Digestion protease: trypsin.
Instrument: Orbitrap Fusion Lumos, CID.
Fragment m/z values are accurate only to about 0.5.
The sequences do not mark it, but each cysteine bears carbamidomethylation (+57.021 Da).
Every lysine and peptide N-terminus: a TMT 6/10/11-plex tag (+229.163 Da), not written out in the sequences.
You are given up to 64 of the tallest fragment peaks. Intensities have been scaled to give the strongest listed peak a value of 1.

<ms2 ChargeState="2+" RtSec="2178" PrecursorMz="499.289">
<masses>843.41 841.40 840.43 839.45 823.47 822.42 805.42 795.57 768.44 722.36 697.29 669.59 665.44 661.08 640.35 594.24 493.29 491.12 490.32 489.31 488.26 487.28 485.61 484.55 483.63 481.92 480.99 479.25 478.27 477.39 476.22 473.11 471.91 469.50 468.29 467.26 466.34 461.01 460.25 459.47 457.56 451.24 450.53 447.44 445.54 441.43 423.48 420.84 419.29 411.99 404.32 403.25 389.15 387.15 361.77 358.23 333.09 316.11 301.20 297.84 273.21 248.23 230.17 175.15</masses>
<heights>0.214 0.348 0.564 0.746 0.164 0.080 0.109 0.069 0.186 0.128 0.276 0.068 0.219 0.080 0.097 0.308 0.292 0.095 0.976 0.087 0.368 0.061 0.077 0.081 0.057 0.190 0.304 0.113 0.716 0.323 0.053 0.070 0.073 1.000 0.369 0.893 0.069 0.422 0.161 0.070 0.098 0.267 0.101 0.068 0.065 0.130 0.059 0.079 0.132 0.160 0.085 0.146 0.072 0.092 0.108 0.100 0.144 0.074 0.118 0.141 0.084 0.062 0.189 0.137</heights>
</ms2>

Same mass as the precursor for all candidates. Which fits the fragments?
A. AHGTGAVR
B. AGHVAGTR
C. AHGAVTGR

Option B. A count of matched b and y ions gives 5 for A, 14 for B and 7 for C.

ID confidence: 95%
What each peak is:
175.15,y(1)
333.09,y(3)
640.35,y(6)
697.29,y(7)
301.20,b(1)
358.23,b(2)
594.24,b(4)
665.44,b(5)
722.36,b(6)
823.47,b(7)
316.11,y(3)-NH3
387.15,y(4)-NH3
477.39,b(3)-H2O
805.42,b(7)-H2O
273.21,a(1)
467.26,a(3)
490.32,parent-H2O 2+